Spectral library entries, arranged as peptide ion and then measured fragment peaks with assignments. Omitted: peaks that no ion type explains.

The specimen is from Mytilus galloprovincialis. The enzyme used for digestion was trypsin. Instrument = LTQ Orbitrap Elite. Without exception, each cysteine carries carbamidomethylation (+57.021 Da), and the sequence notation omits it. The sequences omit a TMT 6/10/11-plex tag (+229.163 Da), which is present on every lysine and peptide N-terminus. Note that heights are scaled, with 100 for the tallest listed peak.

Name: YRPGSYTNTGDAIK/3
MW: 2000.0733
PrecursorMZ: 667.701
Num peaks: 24
136.076 40 imm. Y
230.170 80 cleaved tag
242.114 9 int PGS
274.104 10 int TGD
376.275 100 y1
393.235 8 b1
489.360 29 y2
532.308 33 b2-NH3
549.334 8 b2
560.397 47 y3
675.423 12 y4
686.382 12 b4-NH3
732.445 39 y5
773.414 34 b5-NH3
833.495 15 y6
936.479 9 b6-NH3
947.535 11 y7
1026.553 9 a7
1054.554 7 b7
1140.596 10 a8
1168.597 10 b8
1424.666 13 b11-NH3
1441.691 86 b11
1512.730 8 b12
Assignment confidence: confident, 99%

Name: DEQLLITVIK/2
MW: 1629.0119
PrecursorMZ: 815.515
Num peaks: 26
101.071 3 imm. Q
199.181 6 int LL-CO
227.176 6 int LL
230.170 80 cleaved tag
242.150 4 int QL
258.109 7 int EQ
345.197 29 b1
371.193 7 int EQL
376.276 43 y1
446.244 26 a2
474.239 47 b2
489.359 25 y2
574.302 24 a3
588.429 15 y3
602.298 100 b3
687.387 36 a4
689.476 29 y4
715.382 91 b4
800.469 16 a5
802.557 27 y5
828.466 84 b5
915.643 10 y6
941.549 37 b6
1024.587 16 b7-H2O
1042.595 26 b7
1123.654 7 b8-H2O
Assignment confidence: confident, 99%

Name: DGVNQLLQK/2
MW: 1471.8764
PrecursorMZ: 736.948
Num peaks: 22
101.070 5 imm. Q
230.170 100 cleaved tag
345.197 24 b1
356.193 5 int NQL
374.223 6 a2
376.275 26 y1
402.218 28 b2
473.292 31 a3
501.286 20 b3
504.333 21 y2
587.334 6 a4
597.319 6 b4-H2O
615.330 25 b4
617.419 26 y3
715.395 30 a5
725.375 5 b5-H2O
726.365 4 b5-NH3
730.502 18 y4
743.388 49 b5
828.476 14 a6
856.474 38 b6
969.558 15 b7
Assignment confidence: confident, 99%

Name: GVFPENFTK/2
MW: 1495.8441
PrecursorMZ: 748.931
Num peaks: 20
120.081 23 imm. F
230.170 100 cleaved tag
259.197 10 a1
287.192 66 b1
341.146 18 int PEN
358.266 91 a2
376.276 30 y1
386.260 75 b2
477.324 10 y2
488.214 5 int FPEN
505.333 33 a3
533.329 61 b3
624.395 16 y3
731.433 8 a5
738.435 10 y4
759.423 10 b5
867.476 10 y5
873.472 8 b6
964.528 48 y6
1111.591 11 y7
Assignment confidence: confident, 99%